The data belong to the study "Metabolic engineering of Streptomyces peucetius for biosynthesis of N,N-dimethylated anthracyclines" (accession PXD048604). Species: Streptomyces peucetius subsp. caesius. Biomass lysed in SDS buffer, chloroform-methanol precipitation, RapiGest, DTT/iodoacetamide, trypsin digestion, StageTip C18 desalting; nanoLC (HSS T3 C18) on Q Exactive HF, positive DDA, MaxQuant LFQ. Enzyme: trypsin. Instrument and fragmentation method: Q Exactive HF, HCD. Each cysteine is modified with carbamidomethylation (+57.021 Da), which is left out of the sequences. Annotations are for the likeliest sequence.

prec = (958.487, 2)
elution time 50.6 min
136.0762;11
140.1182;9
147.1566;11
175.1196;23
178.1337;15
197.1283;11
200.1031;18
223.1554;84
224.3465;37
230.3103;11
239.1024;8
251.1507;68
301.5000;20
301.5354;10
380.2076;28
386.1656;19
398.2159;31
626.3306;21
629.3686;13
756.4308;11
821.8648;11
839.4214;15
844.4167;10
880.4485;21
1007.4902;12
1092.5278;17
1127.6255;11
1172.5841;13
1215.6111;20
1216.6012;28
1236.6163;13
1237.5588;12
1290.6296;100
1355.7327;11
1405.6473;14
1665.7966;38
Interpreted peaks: 175.12: y1 +R; 880.45: y8; 1092.53: y10 +PD; 1290.63: y12 +PT; 1405.65: y13 +D; 1665.80: y15 +FI; 251.15: b2 +HI; 398.22: b3 +F; 626.33: b5 +ID; 380.21: b3-18; 223.16: a2; 136.08: immonium Y
First choice: HIFIDPTPDAALSYAER
Reliability: 0.90
Mods: none | Monoisotopic mass: 1914.9476 Da | Explained intensity: 57% | Bonds covered: 7 of 16 | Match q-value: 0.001 | Neutral mass: 1914.959 Da